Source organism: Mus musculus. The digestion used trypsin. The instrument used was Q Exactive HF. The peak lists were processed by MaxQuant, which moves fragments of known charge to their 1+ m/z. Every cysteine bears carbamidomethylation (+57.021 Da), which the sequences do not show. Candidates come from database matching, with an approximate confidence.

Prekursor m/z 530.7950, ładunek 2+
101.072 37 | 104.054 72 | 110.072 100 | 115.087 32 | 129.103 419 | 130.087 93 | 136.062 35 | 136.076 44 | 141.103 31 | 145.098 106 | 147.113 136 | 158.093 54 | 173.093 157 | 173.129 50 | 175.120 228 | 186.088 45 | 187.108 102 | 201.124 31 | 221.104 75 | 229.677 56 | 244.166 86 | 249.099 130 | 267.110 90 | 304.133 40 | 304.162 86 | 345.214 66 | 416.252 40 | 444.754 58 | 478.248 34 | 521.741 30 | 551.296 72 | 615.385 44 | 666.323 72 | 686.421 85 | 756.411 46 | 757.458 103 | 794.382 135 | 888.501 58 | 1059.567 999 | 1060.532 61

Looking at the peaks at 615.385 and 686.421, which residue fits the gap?
gap=71.036; residue=alanine (A); residue mass=71.037

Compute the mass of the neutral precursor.
Multiplying (m/z − 1.00728) by 2 gives a neutral mass of 1059.575 Da.

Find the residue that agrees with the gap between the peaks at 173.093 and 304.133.
The two peaks differ by 131.040; this matches methionine (M), residue mass 131.040.

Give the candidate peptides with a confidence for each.
TAMAAAKAPTK [near certain, 99%]

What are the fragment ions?
104.05: immonium M | 129.10: y1-H2O | 130.09: y1-NH3 | 145.10: a2 | 147.11: y1 | 173.09: b2 | 304.13: b3 | 345.21: y3 | 416.25: y4 | 444.75: y9++ | 615.39: y6 | 686.42: y7 | 757.46: y8 | 888.50: y9